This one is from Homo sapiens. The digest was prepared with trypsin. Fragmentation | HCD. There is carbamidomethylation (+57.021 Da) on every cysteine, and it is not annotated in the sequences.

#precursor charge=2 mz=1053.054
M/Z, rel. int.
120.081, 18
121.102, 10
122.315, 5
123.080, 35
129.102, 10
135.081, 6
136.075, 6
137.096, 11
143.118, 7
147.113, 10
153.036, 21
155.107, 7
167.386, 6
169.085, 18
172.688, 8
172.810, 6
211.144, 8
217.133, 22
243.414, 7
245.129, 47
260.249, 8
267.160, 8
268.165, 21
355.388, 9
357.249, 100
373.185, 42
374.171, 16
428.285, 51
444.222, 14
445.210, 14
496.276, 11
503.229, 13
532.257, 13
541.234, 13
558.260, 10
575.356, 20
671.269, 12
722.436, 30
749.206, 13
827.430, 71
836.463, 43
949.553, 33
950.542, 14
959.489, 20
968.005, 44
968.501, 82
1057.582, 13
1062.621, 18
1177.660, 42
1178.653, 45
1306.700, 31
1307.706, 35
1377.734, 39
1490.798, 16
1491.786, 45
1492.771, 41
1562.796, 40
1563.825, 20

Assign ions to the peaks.
| m/z | ion |
|---|---|
| 147.113 | y1+ +K |
| 357.249 | y3+ +PL |
| 428.285 | y4+ +A |
| 575.356 | y5+ +F |
| 836.463 | y7+ +NF |
| 949.553 | y8+ +I |
| 1062.621 | y9+ +I |
| 1177.660 | y10+ +D |
| 1306.700 | y11+ +Q(+0.98) |
| 1377.734 | y12+ +A |
| 1491.786 | y13+ +N |
| 1562.796 | y14+ +A |
| 968.005 | y17++ +PFQ |
| 268.165 | b3+ +GLP |
| 129.102 | y1-H2O+ |
| 959.489 | y17-NH3++ |
| 143.118 | a2+ |
| 211.144 | internal LP |
| 217.133 | internal PF-CO |
| 245.129 | internal PF |
| 373.185 | internal PFQ |
| 444.222 | internal PFQA |
| 120.081 | F immonium |
| 968.501 | y17++ M+1 |
| 1178.653 | y10+ M+1 |
| 1307.706 | y11+ M+1 |

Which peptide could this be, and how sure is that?
GLPFQANAQ(+0.98)DIINFFAPLK
Certainty: almost certain, 99%

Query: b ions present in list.
b3.

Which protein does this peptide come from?
G-rich sequence factor 1 (GRSF1, Q12849), residues 407 to 425.

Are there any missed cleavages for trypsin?
Zero.

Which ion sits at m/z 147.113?
m/z 147.113 is labelled y1+, which refers to the last residue (K), charge 1+.